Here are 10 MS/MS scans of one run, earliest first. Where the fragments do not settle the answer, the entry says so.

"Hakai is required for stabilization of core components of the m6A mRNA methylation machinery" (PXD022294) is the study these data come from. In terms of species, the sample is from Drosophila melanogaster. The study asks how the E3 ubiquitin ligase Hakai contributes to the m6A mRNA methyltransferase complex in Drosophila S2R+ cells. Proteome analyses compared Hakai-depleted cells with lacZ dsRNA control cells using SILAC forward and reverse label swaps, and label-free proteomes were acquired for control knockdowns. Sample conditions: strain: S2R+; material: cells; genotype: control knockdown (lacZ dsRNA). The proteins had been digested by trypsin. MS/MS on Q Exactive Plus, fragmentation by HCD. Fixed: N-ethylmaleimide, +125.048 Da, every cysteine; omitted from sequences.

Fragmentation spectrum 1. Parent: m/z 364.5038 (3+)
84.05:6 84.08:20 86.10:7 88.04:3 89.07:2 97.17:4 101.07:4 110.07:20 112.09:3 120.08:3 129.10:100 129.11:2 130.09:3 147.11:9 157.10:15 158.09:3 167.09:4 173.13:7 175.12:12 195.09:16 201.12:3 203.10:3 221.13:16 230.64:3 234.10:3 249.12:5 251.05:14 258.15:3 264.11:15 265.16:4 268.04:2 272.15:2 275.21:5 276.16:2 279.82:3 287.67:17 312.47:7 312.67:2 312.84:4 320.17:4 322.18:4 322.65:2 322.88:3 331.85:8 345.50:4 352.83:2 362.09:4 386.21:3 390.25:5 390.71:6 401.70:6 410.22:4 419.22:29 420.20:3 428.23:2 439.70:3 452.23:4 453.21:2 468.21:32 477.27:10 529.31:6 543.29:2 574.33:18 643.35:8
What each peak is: none
Putative IDs: no reliable match

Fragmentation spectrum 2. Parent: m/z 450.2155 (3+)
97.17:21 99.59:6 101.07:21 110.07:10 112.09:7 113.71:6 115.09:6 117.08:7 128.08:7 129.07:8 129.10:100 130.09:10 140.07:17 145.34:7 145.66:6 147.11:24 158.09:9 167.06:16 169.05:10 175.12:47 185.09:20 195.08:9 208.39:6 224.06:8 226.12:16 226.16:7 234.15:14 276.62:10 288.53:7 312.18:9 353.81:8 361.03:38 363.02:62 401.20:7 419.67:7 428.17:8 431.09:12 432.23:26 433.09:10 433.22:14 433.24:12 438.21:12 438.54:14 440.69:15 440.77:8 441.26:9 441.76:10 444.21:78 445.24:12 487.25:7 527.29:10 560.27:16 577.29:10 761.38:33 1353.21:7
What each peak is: y1 = 147.11 | y2 = 234.15 | y5 = 433.24 | y7 = 577.29 | y9 = 761.38 | y10++ = 445.24 | y12++ = 560.27 | y1-H2O = 129.10 | y1-NH3 = 130.09 | a1 = 101.07 | precursor-H2O+++ = 444.21
Putative IDs: {"QTDDKPSGSGAASK": 0.98}
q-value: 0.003 | Species: Drosophila melanogaster

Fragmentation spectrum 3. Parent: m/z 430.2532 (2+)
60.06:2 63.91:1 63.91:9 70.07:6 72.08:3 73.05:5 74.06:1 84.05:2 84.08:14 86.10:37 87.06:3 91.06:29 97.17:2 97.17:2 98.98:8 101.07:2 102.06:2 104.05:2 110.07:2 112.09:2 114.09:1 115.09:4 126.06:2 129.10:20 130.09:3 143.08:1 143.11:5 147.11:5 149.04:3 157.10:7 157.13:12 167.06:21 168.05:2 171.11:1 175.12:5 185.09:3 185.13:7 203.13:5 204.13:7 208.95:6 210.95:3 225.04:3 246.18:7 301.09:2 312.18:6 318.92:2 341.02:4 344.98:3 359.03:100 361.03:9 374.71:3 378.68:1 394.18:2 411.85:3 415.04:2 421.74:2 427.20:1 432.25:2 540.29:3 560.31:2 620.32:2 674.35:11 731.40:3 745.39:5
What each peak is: none
Putative IDs: no peptide assigned

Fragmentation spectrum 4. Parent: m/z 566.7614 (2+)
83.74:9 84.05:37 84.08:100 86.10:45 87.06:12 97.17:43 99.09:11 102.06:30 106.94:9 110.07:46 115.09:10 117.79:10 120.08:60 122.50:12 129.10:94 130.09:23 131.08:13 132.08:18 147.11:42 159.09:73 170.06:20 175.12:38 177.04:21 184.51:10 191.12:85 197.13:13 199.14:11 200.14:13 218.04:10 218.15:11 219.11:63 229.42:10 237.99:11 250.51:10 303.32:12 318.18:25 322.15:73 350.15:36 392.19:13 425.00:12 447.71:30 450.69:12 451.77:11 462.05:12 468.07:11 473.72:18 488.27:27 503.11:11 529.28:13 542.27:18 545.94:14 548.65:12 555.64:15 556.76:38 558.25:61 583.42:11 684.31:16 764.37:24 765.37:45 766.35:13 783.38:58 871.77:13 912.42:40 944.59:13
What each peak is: y1 = 147.11 | y3 = 318.18 | y6 = 684.31 | y7 = 783.38 | y7++ = 392.19 | y8++ = 473.72 | b2 = 350.15 | y1-H2O = 129.10 | y1-NH3 = 130.09 | y7-H2O = 765.37 | y7-NH3 = 766.35 | a2 = 322.15 | precursor-NH3++ = 558.25 | immonium K-NH3 = 84.08 | immonium N = 87.06 | immonium H = 110.07 | immonium W = 159.09
Putative IDs: {"WYVNHDGNK": 0.85}
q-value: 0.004 | Species: Drosophila melanogaster

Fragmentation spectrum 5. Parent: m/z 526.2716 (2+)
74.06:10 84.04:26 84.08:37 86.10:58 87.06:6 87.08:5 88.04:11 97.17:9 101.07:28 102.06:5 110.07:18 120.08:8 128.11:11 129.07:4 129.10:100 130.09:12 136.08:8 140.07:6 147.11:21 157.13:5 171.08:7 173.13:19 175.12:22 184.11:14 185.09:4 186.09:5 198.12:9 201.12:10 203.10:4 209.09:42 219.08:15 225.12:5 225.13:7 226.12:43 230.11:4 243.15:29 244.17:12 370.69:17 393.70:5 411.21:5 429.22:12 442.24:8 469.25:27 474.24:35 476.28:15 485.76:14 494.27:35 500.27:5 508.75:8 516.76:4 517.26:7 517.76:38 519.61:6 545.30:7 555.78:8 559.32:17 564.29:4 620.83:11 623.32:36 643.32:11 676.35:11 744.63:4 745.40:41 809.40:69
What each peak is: y1 = 175.12 | y4 = 476.28 | y5 = 623.32 | y6 = 809.40 | y7++ = 469.25 | b2 = 243.15 | b3 = 429.22 | y5-CH4SO = 559.32 | y6-CH4SO = 745.40 | b2-H2O = 225.13 | b2-NH3 = 226.12 | b3-H2O = 411.21 | a1 = 87.06 | precursor-CH4SO++ = 494.27 | precursor-NH3++ = 517.76 | immonium T = 74.06 | immonium K-NH3 = 84.08 | immonium L/I = 86.10
Putative IDs: {"NKWM(ox)STLR": 0.90}
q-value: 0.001 | Species: Drosophila melanogaster

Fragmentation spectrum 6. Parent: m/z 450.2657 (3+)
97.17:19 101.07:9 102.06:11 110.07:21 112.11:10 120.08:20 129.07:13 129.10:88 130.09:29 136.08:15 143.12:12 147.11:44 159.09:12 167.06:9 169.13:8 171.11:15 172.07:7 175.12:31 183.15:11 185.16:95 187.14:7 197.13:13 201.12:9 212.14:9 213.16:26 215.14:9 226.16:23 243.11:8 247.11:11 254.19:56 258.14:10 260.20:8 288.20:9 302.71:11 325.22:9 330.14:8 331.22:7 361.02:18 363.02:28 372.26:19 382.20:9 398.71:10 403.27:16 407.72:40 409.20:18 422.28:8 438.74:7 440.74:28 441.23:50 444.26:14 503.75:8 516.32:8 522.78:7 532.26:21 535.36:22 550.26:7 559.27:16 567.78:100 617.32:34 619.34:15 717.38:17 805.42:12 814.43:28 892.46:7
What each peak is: none
Putative IDs: unknown

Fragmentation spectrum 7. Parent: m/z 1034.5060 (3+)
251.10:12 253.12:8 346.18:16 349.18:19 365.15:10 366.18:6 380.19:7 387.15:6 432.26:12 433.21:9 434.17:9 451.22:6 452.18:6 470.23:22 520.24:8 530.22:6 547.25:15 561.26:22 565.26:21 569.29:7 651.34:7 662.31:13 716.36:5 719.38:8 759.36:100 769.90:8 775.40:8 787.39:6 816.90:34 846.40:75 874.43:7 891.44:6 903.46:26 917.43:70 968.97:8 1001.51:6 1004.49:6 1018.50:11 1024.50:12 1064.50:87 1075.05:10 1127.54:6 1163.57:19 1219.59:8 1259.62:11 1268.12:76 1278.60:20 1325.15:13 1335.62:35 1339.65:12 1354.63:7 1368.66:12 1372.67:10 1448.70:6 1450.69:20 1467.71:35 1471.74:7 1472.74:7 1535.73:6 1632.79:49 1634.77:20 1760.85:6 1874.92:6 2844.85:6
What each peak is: none
Putative IDs: unassigned

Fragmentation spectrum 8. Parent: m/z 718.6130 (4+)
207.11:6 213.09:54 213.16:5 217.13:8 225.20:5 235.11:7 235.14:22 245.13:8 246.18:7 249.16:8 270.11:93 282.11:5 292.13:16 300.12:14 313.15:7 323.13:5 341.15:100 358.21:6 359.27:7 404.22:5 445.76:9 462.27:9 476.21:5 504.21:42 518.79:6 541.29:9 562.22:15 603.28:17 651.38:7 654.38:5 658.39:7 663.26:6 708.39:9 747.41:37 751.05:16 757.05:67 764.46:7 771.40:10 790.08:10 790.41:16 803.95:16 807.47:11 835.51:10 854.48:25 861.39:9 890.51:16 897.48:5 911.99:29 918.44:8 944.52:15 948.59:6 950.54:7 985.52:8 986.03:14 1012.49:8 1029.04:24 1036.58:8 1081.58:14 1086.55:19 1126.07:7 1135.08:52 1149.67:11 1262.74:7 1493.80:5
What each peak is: none
Putative IDs: unassigned

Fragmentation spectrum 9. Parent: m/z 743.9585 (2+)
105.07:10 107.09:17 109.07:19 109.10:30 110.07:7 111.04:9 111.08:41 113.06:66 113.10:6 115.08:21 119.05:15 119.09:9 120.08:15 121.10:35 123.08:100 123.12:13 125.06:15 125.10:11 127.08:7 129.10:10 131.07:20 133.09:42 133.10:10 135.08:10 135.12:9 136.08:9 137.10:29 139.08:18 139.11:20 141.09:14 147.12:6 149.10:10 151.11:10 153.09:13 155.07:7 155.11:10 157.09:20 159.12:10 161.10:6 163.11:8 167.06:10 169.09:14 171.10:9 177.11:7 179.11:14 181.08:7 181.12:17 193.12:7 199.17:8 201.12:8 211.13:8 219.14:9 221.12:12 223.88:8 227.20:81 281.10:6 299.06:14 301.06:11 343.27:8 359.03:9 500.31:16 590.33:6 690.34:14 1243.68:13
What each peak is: none
Putative IDs: no confident match

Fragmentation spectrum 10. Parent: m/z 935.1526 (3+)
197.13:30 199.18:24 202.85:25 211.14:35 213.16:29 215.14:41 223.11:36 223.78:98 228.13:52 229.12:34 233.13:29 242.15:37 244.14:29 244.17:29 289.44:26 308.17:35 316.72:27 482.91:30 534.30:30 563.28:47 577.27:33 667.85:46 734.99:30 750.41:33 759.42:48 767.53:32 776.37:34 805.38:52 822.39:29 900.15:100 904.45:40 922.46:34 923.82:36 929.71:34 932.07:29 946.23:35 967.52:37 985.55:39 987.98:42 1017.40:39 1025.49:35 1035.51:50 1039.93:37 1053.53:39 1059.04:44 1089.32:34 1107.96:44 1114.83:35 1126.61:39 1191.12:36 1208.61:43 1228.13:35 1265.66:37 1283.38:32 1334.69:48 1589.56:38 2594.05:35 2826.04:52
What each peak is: none
Putative IDs: not identified